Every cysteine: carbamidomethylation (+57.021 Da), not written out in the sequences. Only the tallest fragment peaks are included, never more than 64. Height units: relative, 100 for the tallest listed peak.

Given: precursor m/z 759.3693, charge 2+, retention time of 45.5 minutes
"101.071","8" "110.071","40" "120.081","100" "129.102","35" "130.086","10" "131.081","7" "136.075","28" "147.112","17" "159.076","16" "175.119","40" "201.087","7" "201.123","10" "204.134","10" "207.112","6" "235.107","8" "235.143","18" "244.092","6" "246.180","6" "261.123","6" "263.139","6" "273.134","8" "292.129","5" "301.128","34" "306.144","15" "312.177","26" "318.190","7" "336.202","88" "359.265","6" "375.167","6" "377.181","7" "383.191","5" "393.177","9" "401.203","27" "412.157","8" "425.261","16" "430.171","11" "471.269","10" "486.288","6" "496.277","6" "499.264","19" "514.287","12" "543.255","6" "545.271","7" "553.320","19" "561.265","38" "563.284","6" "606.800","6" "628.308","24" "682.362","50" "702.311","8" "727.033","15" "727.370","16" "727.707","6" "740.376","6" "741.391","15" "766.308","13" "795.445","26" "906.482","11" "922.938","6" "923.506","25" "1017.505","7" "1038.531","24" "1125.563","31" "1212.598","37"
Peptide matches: {"TGFSSDQIEQLHR": "99%"}
Modifications: none; Molecular formula: C64H100N20O23; Precursor error: -2.0 ppm; Bond coverage: 11 of 12; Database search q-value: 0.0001; Protein match: Calcineurin B homologous protein 3 (TESC, Q96BS2); Location: 18-30; Precursor neutral mass: 1516.724 Da
What each peak is: 120.08 -> immonium F, 682.36 -> y5, 110.07 -> immonium H, 175.12 -> y1, 1212.60 -> y10, 1125.56 -> y9, 795.45 -> y6, 312.18 -> y2, 923.51 -> y7, 1038.53 -> y8, 553.32 -> y4, 425.26 -> y3, 159.08 -> b2, 306.14 -> b3, 906.48 -> y7-NH3, 393.18 -> b4, 101.07 -> immonium Q, 235.11 -> int. FS, 131.08 -> a2, 244.09 -> int. DQ, 606.80 -> y10^2, 375.17 -> b4-H2O, 207.11 -> int. FS-CO, 563.28 -> y9^2, 292.13 -> int. GFS

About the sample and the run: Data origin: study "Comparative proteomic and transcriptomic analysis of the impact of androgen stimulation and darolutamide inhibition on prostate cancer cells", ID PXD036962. Species of origin: Homo sapiens. Experimental condition: strain: VCaP; material: prostate cancer cell line. Proteolytic enzyme: trypsin. Instrument = Q Exactive Plus; fragmentation = HCD.